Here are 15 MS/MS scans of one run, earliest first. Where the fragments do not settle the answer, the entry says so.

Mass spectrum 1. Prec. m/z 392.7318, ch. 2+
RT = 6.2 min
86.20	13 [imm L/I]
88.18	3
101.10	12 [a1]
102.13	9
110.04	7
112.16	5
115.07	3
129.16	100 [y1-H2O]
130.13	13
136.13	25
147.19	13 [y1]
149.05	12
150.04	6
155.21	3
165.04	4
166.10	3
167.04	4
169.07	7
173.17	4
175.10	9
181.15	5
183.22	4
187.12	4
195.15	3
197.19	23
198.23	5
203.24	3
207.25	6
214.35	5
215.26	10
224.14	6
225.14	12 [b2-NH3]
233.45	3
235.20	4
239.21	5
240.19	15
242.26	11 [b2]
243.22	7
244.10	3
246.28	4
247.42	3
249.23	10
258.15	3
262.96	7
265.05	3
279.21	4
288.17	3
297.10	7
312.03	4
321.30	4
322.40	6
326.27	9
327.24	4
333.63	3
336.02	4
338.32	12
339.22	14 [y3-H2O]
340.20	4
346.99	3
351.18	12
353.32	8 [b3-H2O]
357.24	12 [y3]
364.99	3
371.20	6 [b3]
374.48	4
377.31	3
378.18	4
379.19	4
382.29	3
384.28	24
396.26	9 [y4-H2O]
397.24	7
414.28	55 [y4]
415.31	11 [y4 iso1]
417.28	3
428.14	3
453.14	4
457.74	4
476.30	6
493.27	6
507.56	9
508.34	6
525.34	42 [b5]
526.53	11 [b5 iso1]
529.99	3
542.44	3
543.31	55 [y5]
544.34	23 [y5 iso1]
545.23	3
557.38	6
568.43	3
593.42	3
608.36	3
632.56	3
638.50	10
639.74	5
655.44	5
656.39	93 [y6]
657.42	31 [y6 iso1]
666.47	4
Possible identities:
1) KLEGD(-h2o)LK	about even, 60%
2) KLEGD(-h2o)IK	less likely, 15%
3) KIEGD(-h2o)LK	less likely, 15%

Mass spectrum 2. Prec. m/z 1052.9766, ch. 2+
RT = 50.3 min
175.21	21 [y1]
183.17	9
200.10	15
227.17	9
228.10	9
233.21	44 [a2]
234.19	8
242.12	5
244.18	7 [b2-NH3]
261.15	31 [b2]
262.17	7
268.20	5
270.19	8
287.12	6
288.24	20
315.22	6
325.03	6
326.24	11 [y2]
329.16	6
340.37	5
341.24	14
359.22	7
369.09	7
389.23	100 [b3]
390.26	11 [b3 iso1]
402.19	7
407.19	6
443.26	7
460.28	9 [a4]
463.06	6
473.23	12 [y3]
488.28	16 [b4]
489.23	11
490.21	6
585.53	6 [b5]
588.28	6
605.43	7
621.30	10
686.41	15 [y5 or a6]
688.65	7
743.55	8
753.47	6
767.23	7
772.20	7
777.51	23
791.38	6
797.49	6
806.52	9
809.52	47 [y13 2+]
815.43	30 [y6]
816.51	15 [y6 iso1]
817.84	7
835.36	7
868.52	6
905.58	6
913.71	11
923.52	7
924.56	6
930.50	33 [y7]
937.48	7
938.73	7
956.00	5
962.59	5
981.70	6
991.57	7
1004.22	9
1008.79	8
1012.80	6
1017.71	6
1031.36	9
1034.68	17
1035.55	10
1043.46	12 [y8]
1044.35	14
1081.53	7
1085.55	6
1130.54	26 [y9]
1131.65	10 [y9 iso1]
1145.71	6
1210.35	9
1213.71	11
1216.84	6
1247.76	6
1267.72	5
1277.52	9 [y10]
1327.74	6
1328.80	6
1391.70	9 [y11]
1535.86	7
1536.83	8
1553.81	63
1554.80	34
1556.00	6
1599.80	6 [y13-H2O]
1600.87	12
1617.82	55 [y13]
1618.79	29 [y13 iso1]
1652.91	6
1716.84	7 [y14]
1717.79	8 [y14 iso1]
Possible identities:
1) FIQVPENM(ox)SIDEGRFC(triox)R	highly likely, 85%
PTMs: oxidation on M8 and trioxidation on C16
Mass error: +1.6 ppm

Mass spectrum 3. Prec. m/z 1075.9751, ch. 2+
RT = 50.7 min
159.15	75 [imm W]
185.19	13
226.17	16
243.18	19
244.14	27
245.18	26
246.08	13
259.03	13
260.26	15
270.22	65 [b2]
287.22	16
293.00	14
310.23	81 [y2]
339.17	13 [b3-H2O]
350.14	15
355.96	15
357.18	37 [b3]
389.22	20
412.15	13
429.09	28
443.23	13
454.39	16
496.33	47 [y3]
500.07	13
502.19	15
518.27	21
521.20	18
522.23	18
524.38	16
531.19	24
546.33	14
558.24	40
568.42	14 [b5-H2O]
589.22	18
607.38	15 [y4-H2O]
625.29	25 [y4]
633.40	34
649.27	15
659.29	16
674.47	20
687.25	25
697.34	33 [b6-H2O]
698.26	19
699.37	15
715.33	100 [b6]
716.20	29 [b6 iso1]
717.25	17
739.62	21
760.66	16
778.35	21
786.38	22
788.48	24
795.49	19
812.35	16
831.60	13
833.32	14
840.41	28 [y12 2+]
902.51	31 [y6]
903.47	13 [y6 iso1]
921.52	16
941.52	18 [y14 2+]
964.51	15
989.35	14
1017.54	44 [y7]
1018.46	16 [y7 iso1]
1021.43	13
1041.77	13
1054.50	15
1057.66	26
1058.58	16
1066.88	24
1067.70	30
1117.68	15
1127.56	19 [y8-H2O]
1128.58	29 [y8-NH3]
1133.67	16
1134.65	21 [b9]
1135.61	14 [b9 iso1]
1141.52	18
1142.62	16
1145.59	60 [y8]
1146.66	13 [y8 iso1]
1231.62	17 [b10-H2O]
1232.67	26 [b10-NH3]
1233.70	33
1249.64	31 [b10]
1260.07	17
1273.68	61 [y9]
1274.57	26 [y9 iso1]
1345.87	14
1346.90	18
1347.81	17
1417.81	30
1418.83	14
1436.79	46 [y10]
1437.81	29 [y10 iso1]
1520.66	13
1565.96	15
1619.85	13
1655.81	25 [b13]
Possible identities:
1) (fo)-IQSDNEYKQDYNEWYK	highly likely, 90%
PTMs: formylation on the N-terminus
Mass error: +5.9 ppm

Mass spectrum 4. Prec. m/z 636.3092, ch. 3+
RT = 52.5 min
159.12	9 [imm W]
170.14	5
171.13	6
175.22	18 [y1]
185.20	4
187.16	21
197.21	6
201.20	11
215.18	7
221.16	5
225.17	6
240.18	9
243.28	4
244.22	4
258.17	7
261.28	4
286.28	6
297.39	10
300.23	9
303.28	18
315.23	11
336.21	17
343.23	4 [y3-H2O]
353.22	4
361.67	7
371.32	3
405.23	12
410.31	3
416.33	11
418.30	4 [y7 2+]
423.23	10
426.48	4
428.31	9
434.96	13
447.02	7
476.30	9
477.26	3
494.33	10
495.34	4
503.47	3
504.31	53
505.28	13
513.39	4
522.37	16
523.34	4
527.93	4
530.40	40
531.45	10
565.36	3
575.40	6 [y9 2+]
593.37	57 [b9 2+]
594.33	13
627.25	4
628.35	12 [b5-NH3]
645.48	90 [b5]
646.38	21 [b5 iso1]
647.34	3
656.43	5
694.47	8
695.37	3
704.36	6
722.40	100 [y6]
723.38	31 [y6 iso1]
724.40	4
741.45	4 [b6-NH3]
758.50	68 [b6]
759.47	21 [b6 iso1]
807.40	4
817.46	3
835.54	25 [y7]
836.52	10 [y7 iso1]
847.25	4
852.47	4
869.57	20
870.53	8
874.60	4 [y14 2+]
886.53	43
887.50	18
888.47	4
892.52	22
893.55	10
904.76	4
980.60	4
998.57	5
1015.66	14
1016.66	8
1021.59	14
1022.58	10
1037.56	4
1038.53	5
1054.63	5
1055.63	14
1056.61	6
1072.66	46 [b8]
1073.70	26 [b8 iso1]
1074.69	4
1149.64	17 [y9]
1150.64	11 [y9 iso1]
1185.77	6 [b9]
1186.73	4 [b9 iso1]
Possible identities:
1) (fo)-MDLEQIWQLLM(ox)TADR	more likely than not, 65%

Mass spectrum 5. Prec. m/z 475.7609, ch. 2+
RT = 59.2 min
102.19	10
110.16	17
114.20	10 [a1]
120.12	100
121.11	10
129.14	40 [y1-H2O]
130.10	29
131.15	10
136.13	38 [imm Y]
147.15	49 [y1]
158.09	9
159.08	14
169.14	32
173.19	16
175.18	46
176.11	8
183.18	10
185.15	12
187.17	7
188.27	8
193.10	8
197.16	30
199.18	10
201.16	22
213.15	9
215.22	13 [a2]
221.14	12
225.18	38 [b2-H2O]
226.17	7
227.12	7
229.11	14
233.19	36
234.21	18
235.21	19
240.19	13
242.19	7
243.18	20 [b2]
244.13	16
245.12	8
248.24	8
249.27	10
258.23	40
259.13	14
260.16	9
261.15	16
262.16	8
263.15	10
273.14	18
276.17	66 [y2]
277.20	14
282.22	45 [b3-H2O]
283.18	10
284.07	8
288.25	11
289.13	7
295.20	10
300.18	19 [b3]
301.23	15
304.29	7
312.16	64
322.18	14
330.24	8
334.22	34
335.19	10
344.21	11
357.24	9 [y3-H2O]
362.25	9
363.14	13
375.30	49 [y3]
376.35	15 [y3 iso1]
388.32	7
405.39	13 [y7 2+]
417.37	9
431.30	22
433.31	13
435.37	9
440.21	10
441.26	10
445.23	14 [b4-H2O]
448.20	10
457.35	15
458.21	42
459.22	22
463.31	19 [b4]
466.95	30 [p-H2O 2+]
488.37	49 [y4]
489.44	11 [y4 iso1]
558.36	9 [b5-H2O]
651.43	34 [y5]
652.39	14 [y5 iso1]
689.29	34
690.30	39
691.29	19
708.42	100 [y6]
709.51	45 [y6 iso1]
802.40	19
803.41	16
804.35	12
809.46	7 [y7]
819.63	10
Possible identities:
1) (fo)-LTGYIVEK	about even, 45%
2) (fo)-ITGYIVEK	about even, 45%

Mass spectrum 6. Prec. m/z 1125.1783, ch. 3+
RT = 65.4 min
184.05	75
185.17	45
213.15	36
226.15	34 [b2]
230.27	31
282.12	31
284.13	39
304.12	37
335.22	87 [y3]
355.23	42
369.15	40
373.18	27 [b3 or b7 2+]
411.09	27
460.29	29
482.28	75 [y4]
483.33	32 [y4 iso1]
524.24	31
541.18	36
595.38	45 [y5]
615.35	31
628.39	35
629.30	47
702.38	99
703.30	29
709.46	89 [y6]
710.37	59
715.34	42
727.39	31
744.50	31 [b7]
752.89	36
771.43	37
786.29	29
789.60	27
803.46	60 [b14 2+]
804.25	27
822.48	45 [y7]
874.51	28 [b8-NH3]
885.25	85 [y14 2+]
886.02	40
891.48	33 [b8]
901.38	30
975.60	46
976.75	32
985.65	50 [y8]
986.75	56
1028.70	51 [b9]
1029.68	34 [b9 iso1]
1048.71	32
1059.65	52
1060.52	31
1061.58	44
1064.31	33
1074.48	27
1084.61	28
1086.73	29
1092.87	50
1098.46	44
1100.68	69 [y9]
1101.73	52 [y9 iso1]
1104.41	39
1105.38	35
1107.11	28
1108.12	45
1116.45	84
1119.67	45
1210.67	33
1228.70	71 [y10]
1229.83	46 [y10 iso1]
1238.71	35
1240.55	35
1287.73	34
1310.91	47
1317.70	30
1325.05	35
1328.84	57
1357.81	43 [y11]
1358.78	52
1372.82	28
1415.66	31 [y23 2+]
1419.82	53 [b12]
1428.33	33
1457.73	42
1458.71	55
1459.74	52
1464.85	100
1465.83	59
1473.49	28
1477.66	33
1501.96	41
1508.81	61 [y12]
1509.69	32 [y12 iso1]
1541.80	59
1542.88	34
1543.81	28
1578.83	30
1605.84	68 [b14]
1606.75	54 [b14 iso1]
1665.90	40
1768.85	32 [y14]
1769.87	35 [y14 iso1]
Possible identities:
1) KPFGNSLFHM(ox)EDGEPYC(triox)EKDYINLFSTK	highly likely, 85%
PTMs: oxidation on M10 and trioxidation on C17
Mass error: +5.2 ppm

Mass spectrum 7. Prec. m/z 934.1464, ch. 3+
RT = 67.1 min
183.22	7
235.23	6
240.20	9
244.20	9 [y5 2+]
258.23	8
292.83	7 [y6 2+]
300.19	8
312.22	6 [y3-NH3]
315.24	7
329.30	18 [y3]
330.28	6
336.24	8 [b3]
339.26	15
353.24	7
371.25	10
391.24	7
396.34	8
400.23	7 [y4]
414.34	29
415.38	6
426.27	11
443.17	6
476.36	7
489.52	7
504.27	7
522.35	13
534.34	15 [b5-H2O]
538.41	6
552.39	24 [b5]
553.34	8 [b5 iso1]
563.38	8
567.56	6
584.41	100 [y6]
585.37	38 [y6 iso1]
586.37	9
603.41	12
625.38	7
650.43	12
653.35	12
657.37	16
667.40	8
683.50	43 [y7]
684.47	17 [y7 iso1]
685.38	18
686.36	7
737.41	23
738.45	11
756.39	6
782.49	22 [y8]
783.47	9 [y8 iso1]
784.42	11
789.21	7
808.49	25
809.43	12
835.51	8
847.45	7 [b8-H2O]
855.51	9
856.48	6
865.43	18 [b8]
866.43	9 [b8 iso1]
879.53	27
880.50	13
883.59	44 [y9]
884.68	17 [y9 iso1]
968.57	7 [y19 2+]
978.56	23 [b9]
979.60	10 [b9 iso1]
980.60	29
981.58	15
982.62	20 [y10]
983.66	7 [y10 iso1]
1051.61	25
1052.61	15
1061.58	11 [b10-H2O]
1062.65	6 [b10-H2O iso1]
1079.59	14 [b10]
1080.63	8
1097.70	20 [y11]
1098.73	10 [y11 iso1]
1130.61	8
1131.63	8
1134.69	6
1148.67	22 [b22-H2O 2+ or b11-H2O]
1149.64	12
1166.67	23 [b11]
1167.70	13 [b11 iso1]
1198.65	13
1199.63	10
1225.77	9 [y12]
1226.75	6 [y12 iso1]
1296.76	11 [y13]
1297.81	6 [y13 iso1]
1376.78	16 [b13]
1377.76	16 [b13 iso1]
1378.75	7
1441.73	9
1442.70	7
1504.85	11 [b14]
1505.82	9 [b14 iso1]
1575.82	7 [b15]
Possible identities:
1) (fo)-HGLSEPSEITSPIQAQDVTVVPSAPGR	less likely, 35%
2) HGLS(fo)EPSEITSPIQAQDVTVVPSAPGR	less likely, 10%

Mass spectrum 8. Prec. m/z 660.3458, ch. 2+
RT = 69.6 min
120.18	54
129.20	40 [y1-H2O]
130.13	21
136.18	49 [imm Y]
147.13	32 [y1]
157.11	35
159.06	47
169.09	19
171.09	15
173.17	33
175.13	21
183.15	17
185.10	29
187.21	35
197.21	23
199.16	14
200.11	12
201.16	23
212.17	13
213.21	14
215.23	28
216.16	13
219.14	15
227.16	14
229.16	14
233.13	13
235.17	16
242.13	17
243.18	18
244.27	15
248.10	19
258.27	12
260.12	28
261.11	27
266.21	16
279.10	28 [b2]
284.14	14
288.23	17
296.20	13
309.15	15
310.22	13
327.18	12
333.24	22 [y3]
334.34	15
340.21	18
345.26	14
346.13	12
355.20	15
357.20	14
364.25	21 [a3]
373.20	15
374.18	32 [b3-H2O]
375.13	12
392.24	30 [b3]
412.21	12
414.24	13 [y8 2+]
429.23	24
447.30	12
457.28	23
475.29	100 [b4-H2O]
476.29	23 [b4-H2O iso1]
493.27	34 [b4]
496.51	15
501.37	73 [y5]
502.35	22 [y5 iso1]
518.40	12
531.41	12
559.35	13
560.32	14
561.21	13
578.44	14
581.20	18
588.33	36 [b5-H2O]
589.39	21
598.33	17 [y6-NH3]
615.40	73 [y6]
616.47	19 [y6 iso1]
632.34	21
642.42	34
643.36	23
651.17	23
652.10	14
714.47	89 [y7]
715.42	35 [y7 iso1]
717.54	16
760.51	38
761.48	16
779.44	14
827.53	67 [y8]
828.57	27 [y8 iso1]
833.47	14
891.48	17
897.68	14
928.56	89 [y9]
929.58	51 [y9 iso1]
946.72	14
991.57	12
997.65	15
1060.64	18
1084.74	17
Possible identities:
1) (fo)-YSLTLVNPAGEK	more likely than not, 75%
2) YS(fo)LTLVNPAGEK	less likely, 10%

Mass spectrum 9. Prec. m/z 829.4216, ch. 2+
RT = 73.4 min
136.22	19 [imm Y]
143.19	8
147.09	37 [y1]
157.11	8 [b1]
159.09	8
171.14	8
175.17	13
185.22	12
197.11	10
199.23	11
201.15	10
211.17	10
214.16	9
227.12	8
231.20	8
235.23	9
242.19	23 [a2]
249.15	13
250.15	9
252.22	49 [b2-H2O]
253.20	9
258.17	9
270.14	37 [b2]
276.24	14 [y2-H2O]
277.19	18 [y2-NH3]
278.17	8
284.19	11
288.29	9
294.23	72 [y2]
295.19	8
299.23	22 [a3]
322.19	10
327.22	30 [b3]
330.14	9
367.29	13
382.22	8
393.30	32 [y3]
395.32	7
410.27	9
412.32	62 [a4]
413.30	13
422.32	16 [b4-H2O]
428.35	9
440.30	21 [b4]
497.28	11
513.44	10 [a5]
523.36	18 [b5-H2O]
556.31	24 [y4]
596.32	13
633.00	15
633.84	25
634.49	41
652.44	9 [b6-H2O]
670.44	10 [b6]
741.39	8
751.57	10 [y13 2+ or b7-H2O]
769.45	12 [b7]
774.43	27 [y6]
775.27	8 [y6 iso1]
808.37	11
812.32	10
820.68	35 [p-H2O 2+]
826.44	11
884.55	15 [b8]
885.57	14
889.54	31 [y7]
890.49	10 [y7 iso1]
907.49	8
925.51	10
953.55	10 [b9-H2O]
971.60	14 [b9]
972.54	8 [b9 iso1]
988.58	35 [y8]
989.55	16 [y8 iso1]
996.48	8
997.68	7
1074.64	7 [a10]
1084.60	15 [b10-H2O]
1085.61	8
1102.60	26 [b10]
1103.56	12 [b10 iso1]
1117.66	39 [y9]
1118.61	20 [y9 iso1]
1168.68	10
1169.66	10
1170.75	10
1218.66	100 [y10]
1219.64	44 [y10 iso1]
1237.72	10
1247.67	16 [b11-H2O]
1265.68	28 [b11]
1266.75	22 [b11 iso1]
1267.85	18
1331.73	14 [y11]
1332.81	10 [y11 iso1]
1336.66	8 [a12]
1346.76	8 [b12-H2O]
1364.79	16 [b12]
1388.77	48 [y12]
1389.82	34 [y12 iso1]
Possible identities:
1) (fo)-KLGLTEVDSMYVFK	highly likely, 90%
PTMs: formylation on the N-terminus
Mass error: -8.8 ppm

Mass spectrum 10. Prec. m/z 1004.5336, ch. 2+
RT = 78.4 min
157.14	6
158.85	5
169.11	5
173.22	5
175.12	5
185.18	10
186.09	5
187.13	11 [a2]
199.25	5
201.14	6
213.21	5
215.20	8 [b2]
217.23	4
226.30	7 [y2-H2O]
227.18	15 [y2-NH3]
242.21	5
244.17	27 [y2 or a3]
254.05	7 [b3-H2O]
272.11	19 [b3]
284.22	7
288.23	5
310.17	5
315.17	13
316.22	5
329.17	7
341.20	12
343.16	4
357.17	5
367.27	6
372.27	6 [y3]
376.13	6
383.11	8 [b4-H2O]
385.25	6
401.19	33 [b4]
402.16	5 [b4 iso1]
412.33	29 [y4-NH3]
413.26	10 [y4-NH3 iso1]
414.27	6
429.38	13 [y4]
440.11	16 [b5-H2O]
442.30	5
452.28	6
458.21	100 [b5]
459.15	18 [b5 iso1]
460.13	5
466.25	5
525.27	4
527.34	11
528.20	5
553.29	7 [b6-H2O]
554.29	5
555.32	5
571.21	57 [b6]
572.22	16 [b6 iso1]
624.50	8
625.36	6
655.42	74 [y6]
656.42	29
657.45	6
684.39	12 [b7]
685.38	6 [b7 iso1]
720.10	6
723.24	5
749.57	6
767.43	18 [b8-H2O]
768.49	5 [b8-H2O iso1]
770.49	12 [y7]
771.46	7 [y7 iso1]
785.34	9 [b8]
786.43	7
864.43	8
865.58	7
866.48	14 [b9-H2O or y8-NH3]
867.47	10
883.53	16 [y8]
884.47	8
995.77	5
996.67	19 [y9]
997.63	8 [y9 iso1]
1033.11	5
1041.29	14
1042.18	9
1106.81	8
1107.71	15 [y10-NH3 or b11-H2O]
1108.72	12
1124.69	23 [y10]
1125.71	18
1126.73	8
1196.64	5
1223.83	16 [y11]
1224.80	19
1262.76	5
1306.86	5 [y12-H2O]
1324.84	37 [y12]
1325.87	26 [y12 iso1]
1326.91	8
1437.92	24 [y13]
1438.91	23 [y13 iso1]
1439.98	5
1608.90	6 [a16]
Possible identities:
1) (fo)-DAGEGLLTVQILDPEGKPK	about even, 55%

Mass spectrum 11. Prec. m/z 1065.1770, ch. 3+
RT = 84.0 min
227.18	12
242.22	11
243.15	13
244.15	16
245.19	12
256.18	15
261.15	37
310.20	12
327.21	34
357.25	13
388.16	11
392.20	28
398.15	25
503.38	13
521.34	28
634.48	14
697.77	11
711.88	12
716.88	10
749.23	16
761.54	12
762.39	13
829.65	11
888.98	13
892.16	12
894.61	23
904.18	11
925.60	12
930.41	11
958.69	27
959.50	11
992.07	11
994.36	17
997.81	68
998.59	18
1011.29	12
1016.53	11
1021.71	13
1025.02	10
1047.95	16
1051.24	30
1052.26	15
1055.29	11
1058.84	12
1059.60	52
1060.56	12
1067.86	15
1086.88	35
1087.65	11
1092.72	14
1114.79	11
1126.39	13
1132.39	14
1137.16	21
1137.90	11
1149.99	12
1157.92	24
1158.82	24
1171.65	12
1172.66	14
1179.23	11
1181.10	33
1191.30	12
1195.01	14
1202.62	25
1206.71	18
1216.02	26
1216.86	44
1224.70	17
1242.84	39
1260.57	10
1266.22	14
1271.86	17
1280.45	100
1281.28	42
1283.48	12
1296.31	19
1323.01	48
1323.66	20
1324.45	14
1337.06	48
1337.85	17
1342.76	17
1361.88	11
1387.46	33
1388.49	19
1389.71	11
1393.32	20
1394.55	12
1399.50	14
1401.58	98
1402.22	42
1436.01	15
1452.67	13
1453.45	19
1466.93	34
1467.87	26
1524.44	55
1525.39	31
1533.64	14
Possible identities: none found

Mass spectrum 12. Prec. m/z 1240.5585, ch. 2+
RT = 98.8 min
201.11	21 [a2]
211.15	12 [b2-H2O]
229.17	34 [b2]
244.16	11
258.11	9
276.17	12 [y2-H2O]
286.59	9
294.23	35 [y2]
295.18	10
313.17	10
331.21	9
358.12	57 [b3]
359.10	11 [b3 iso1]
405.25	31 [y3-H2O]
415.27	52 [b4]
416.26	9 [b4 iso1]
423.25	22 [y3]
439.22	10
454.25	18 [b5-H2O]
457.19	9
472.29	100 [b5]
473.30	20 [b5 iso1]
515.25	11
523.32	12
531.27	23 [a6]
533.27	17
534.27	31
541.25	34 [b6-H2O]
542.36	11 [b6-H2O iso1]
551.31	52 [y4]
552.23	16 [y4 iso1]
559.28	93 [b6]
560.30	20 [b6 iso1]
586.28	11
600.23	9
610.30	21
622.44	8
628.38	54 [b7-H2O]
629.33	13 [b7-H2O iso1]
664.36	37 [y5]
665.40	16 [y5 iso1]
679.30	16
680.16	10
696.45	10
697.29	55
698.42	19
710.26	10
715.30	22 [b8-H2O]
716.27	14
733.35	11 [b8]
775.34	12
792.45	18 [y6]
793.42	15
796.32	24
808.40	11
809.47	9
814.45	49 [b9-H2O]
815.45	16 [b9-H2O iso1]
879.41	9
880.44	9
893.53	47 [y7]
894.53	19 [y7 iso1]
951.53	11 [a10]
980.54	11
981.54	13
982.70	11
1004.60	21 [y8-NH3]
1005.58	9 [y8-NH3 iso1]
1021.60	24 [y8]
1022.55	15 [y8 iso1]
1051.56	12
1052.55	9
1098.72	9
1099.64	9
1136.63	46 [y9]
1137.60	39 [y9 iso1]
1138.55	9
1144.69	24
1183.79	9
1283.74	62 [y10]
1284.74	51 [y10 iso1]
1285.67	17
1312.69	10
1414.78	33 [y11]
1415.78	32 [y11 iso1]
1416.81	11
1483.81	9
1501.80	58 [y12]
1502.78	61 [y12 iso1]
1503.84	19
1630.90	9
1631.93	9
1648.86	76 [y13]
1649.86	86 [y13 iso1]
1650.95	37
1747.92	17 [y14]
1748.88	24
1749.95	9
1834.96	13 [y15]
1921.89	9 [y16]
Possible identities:
1) (fo)-TVEGGSSSVFSMFDQTQIQEFK	highly likely, 85%
PTMs: formylation on the N-terminus
Mass error: -7.6 ppm

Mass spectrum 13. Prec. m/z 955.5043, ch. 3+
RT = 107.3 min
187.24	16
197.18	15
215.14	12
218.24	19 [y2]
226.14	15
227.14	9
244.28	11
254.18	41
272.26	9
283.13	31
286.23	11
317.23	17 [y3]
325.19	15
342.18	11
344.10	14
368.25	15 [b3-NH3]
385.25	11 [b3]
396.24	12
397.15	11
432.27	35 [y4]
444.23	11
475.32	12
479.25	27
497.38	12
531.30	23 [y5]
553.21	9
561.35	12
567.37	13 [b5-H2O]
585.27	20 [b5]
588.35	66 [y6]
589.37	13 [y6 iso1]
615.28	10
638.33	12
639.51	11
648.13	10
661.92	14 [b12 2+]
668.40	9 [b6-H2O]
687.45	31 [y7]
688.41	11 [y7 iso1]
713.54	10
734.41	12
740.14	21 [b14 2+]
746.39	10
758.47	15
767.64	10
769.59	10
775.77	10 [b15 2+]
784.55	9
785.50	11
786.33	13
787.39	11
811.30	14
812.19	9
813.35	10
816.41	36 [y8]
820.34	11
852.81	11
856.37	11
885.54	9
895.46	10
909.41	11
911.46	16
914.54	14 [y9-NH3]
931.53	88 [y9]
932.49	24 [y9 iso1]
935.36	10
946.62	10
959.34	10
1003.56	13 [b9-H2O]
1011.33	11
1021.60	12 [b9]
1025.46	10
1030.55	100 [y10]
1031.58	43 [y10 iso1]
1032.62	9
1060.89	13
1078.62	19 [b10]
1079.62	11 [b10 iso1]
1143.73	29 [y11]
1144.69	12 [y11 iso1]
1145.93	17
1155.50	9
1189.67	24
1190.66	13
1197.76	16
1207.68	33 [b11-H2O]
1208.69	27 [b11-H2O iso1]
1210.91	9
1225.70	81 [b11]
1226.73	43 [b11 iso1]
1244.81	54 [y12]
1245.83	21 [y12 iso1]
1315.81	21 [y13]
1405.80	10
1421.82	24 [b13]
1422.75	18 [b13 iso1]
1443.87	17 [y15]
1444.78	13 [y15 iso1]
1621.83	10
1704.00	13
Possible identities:
1) (fo)-KLDSLTTSFGFPVGAATLVDEVGVDVAK	more likely than not, 80%

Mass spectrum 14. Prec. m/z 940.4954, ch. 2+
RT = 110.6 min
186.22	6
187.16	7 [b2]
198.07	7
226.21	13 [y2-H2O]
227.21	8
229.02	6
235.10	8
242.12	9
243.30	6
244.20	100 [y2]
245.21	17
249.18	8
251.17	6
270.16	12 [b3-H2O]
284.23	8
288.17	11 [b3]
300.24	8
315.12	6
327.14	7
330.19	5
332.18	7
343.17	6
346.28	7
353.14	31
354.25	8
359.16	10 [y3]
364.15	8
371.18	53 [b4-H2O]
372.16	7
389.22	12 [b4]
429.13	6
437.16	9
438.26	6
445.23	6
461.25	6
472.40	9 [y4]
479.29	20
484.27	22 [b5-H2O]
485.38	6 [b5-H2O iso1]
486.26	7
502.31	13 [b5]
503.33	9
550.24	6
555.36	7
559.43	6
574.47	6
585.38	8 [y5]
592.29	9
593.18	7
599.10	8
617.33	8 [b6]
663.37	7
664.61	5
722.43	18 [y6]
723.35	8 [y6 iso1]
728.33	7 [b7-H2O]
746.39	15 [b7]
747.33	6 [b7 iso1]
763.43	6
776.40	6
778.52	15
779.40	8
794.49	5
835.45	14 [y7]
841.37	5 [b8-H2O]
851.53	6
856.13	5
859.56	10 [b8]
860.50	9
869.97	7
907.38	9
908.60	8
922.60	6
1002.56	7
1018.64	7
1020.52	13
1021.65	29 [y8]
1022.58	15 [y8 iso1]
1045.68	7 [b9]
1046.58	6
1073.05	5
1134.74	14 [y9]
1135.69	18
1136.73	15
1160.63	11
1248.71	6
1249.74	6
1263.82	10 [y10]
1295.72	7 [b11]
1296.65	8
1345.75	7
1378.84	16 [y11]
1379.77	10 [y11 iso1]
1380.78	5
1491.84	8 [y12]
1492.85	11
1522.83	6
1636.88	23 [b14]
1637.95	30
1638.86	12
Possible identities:
1) (fo)-TGTTLDEIWLHILDPK	more likely than not, 80%

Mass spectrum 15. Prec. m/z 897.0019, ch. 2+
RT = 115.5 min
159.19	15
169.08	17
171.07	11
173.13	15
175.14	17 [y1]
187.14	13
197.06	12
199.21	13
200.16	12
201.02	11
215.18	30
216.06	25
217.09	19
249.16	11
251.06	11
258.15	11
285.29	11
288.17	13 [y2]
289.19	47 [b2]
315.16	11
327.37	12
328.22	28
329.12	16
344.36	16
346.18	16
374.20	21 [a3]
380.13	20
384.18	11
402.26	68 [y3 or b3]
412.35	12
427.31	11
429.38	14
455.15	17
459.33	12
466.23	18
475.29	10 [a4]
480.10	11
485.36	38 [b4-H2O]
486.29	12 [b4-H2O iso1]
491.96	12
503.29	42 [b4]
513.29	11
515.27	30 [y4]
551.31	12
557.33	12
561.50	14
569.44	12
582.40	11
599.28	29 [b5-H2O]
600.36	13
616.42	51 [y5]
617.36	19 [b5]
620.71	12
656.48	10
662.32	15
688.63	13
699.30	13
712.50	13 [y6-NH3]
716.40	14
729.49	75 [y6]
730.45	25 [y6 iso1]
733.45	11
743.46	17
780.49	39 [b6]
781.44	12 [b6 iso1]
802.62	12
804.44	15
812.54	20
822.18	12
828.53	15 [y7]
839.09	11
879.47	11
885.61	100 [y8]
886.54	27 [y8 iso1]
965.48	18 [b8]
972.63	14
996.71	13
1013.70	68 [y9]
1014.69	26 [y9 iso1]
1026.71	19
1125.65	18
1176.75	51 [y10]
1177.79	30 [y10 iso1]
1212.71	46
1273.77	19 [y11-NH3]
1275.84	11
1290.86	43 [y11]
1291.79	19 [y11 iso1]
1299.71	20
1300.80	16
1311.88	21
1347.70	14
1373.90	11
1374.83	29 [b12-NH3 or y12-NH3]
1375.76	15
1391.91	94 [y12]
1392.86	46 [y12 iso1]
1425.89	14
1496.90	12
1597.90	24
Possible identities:
1) (fo)-FLITNYQGVLTLNIR	more likely than not, 75%

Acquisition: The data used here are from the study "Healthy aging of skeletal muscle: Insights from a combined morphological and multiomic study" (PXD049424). The sample comes from Homo sapiens. Sample conditions: material: skeletal muscle biopsy; clinical group: healthy (no neuromuscular disorder); extract: whole tissue protein lysate, tryptic digest. Peptides were produced with trypsin as the protease. The fragmentation method was HCD, and the measurements were made on Orbitrap Fusion Lumos. The fragment scans are low resolution (about ±0.5 m/z).